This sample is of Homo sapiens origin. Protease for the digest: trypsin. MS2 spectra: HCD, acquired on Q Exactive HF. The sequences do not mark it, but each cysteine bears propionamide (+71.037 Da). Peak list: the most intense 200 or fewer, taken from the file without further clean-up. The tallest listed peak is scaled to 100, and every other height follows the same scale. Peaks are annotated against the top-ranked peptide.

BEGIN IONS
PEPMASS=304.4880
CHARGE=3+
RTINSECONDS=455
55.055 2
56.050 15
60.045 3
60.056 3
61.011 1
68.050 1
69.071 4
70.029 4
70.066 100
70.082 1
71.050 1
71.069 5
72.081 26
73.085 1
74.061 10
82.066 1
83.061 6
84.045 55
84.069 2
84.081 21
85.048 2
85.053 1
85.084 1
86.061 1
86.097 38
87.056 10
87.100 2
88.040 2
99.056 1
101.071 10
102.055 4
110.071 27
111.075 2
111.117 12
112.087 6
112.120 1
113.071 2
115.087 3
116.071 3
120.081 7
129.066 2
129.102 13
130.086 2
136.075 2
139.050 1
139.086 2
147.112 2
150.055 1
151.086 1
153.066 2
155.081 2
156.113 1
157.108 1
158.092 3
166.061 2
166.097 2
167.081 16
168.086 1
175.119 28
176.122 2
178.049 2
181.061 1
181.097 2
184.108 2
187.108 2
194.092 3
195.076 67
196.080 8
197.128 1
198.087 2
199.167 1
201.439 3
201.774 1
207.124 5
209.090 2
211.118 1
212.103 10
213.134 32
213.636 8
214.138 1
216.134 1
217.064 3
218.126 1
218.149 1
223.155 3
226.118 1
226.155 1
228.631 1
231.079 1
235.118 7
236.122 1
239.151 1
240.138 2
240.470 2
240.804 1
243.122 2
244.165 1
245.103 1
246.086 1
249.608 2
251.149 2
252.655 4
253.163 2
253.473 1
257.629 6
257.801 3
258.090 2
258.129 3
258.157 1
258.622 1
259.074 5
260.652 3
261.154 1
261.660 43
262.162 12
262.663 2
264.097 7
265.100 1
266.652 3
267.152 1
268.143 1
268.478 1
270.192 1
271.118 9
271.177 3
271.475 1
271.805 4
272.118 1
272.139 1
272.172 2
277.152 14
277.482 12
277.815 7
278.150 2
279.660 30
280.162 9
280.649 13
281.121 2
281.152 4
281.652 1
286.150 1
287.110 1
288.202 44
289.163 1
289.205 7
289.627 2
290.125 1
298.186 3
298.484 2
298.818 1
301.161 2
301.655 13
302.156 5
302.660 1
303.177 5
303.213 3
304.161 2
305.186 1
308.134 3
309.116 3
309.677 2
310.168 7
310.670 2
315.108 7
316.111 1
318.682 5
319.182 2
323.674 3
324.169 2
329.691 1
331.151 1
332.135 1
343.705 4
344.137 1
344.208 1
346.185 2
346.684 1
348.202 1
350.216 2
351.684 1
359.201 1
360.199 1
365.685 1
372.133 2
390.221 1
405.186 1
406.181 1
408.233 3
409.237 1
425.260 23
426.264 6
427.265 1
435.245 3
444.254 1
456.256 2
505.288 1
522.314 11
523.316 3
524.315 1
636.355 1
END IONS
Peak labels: 175.119 y1, 288.202 y2, 425.260 y3, 213.134 y3^2, 522.314 y4, 261.660 y4^2, 636.355 y5, 318.682 y5^2, 157.108 y1-H2O, 158.092 y1-NH3, 270.192 y2-H2O, 271.177 y2-NH3, 408.233 y3-NH3, 505.288 y4-NH3, 310.168 y5-NH3^2, 212.103 b2-CH4SO, 258.090 b2-H2O, 259.074 b2-NH3, 372.133 b3-H2O, 101.071 a1, 298.484 precursor-H2O^3, 207.124 internal PH-CO, 223.155 internal HI-CO, 235.118 internal PH, 251.149 internal HI, 348.202 internal PHI, 70.066 imm. P, 84.045 imm. Q-NH3, 86.097 imm. L/I, 87.056 imm. N, 110.071 imm. H, 112.087 imm. R-NH3, 71.069 imm. P iso1, 85.048 imm. Q-NH3 iso1, 87.100 imm. L/I iso1, 111.075 imm. H iso1, 176.122 y1 iso1, 213.636 y3^2 iso1, 214.138 y3^2 iso2, 236.122 internal PH iso1, 262.162 y4^2 iso1, 262.663 y4^2 iso2, 289.205 y2 iso1, 298.818 precursor-H2O^3 iso1, 310.670 y5-NH3^2 iso1, 319.182 y5^2 iso1, 409.237 y3-NH3 iso1, 426.264 y3 iso1, 427.265 y3 iso2, 523.316 y4 iso1, 524.315 y4 iso2
Matches: {"QM(ox)NPHIR": "firm"}
Modifications: oxidation on M2
Molecular formula: C37H62N14O11S
Calculated monoisotopic mass: 910.4443 Da
Error: -2.4 ppm
Bonds covered: 5 of 6
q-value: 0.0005
Precursor neutral mass: 910.442 Da
Order taken from the database: Q1-M2